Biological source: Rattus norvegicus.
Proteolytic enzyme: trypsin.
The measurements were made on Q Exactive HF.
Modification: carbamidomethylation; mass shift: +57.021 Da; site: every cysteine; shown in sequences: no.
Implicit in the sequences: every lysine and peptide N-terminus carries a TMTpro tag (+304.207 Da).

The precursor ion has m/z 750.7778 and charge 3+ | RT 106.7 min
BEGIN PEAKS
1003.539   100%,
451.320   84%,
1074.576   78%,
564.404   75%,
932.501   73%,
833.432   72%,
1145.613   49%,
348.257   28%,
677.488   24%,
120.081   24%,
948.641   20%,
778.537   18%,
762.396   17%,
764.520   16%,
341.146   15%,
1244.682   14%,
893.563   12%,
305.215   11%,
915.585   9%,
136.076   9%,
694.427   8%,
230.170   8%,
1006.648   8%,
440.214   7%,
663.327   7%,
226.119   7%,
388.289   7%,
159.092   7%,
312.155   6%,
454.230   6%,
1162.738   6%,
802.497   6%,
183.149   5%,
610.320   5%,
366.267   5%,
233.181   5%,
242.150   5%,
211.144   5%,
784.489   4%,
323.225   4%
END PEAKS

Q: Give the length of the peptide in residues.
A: 16 residues long.

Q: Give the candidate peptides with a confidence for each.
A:
1. QDDVAVAAAVLESLLK [confident, 99%]

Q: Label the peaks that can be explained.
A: 1003.54: b7 | 451.32: y1 | 1074.58: b8 | 564.40: y2 | 932.50: b6 | 833.43: b5 | 1145.61: b9 | 677.49: y3 | 762.40: b4 | 764.52: y4 | 1244.68: b10 | 893.56: y5 | 305.22: intact tag | 1006.65: y6 | 663.33: b3 | 242.15: internal AVA

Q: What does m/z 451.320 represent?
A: m/z 451.320 is identified as y1, representing the last residue (K), charge 1+.

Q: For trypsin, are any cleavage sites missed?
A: None.

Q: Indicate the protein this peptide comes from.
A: Protein RFT1 homolog (Rft1, D4A6W4), residues 319 to 334.